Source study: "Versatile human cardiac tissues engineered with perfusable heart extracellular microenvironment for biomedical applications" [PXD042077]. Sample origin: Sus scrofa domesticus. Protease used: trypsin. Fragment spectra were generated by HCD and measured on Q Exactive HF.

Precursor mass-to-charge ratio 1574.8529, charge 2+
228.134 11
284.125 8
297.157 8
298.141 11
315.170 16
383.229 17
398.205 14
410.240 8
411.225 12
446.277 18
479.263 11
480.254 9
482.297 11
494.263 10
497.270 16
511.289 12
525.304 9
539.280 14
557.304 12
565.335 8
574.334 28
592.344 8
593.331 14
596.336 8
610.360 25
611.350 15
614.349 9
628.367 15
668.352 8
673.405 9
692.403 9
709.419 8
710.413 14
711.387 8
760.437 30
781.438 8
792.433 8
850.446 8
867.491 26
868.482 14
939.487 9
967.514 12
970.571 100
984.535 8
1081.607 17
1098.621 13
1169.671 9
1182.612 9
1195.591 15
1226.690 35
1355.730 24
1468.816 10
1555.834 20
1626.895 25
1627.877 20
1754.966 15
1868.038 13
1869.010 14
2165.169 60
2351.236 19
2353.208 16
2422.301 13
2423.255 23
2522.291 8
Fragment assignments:
y8	970.571
y20	2165.169
y11	1226.690
y6	760.437
y4	574.334
b6-H2O	610.360
y15	1626.895
y12	1355.730
y14	1555.834
y22	2351.236
y3	446.277
b11	1081.607
b3	315.170
b6-NH3	611.350
b6	628.367
y16	1754.966
internal-PAELQ	539.280
b7-NH3	710.413
y23	2422.301
y17	1868.038
y9	1098.621
b5-H2O	511.289
b10-NH3	967.514
b4-NH3	411.225
y4-NH3	557.304
b3-NH3	298.141
b2	228.134
y13	1468.816
y5	673.405
internal-PISVQ	525.304
y10	1169.671
b10	984.535
b8-NH3	781.438
b3-H2O	297.157
internal-PISVQW	711.387
b7-H2O	709.419
internal-GEP	284.125
b4-H2O	410.240
Top hit: LNSLTVVAGEPAELQASIEGAQPISVQWLK
Chance of being right: 99%
Elemental formula: C141H230N36O45 | Cleavages seen: 21 of 29 | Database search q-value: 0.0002 | Observed mass: 3147.691 Da | Residues whose order the peaks leave open: L1-N2, L4-V6, G9-E10, A12-E13, P23-I24, W28-K30